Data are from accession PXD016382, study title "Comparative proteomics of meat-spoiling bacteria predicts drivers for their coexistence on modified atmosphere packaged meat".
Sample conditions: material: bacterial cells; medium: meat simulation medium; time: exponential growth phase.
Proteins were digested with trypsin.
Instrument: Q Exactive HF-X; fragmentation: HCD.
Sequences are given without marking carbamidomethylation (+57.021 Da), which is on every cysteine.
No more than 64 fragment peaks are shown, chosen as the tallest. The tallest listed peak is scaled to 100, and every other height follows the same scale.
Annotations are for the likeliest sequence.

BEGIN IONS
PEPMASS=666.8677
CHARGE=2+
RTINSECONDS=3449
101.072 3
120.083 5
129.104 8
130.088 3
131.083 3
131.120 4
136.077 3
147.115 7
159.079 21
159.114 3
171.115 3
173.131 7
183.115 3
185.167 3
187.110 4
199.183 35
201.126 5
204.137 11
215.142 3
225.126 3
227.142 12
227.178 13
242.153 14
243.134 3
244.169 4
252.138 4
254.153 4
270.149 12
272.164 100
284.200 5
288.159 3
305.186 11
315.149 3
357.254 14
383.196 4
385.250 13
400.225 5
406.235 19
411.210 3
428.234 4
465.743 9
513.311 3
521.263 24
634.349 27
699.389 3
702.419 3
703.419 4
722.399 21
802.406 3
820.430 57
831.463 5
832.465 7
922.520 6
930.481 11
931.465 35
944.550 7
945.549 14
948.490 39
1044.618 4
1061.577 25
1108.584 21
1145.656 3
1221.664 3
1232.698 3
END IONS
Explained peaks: 147.115 y1 +K, 204.137 y2 +G, 305.186 y3 +T, 406.235 y4 +T, 521.263 y5 +D, 634.349 y6 +L, 820.430 y7 +W, 948.490 y8 +Q, 1061.577 y9 +I, 159.079 b2 +TG, 272.164 b3 +L, 385.250 b4 +I, 513.311 b5 +Q, 699.389 b6 +W, 129.104 y1-18, 130.088 y1-17, 187.110 y2-17, 288.159 y3-17, 930.481 y8-18, 931.465 y8-17, 465.743 y8-18(2+), 254.153 b3-18, 131.083 a2, 244.169 a3, 357.254 a4, 171.115 int(GL), 199.183 int(LI-28), 227.178 int(LI), 242.153 int(IQ), 284.200 int(GLI), 315.149 int(QW), 428.234 int(IQW), 101.072 Imm-Q
Top candidate: TGLIQWLDTTGK
Conf.: near certain, 99%
Modifications: none
Molecular formula: C60H97N15O19
Calculated monoisotopic mass: 1331.7085 Da
Share of listed intensity explained: 75%
Bonds covered: 10 of 11
Protein: Tagatose 1,6-diphosphate aldolase (lacD, A0AAW9JLI2)
Taxon: Carnobacterium maltaromaticum
Precursor neutral mass: 1331.721 Da
Order taken from the database: T1-G2